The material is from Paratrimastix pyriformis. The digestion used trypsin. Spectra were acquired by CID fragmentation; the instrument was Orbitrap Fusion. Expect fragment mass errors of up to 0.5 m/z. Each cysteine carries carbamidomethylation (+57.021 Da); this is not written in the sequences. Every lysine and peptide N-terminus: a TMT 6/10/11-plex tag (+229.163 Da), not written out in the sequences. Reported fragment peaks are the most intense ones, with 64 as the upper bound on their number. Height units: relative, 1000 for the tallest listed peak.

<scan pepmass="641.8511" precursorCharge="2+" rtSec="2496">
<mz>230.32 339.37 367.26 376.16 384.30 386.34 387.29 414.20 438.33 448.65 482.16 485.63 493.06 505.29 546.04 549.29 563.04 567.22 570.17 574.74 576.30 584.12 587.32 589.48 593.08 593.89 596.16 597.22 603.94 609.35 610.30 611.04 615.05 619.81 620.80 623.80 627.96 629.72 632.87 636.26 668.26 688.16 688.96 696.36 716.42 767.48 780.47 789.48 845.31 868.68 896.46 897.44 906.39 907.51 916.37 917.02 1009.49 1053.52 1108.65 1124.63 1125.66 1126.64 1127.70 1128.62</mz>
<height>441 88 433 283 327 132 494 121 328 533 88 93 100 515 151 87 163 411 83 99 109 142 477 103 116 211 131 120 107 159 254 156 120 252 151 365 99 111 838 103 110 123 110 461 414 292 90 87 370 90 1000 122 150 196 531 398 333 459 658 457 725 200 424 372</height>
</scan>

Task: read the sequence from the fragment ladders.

The uncharged mass of the precursor at m/z 641.8511 (2+) is 1281.688 Da.

Stepping through the y ions from the C-terminus, beginning from water plus a proton (19.018):
y 387.29: +368.27 = a stretch of undetermined residues
y 587.32: +200.03 = a gap (could be A + E, or L/I + S, or T + V, in either order)
y 716.42: +129.10 = E
y 845.31: +128.89 = E
y 916.37: +71.06 = A
MH+ - last y ion: 366.32 = H with the terminal +229.16

b series (read from the N-terminus; start 1.007, a proton):
b1 367.26: +366.25 = H with the terminal +229.16
b2 438.33: +71.07 = A
b3 567.22: +128.89 = E
b4 696.36: +129.14 = E
b5 767.48: +71.12 = A
b6 896.46: +128.98 = E
b7 1009.49: +113.03 = L/I
b8 1108.65: +99.16 = V
MH+ less water exceeds the last b ion by 156.03, corresponding to R

The matched peptide is HAEEAELVR, calculated mass 1281.688 Da. The steps do not tell L from I, so the letters chosen there are not shown by the ladders.

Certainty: 0.99
Assignments:
y3 387.29
y5 587.32
y6 716.42
y7 845.31
y8 916.37
b1 367.26
b2 438.33
b3 567.22
b4 696.36
b5 767.48
b5(2+) 384.30
b6 896.46
b7 1009.49
b7(2+) 505.29
b8 1108.65
b3-H2O 549.29
a1 339.37
prec-H2O(2+) 632.87
b6 iso1 897.44